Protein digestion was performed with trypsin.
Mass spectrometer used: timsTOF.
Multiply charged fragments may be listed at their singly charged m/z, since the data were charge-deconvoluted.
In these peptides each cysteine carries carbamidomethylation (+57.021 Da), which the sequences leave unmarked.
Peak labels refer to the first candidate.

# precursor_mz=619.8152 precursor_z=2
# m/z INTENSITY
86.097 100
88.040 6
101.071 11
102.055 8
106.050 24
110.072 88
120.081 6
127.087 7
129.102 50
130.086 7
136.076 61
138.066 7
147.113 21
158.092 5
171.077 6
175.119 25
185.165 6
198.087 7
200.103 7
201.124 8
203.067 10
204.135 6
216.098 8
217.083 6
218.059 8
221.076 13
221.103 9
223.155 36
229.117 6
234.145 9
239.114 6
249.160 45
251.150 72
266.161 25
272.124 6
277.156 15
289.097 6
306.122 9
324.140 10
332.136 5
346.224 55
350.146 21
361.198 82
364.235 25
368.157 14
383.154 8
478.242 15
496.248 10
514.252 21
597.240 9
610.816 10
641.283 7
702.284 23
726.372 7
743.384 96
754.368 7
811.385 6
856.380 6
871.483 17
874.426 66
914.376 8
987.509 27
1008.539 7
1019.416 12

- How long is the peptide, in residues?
  10 residues.

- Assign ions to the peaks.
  {"y1 +R": 175.119, "y2 +W": 361.198, "y6": 743.384, "y7 +K": 871.483, "y8 +H": 1008.539, "b3 +ETH": 368.157, "b4 +K": 496.248, "y1-17": 158.092, "b3-18": 350.146, "b4-18": 478.242, "a1": 102.055, "prec-18^2": 610.816, "imm. L/I": 86.097, "imm. D": 88.040, "imm. H": 110.072}

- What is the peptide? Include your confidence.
  ETHKPLGDWR (high)

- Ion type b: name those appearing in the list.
  b3 and b4.

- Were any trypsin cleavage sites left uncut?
  There are none.

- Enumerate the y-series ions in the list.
  y1, y2, y6, y7 and y8.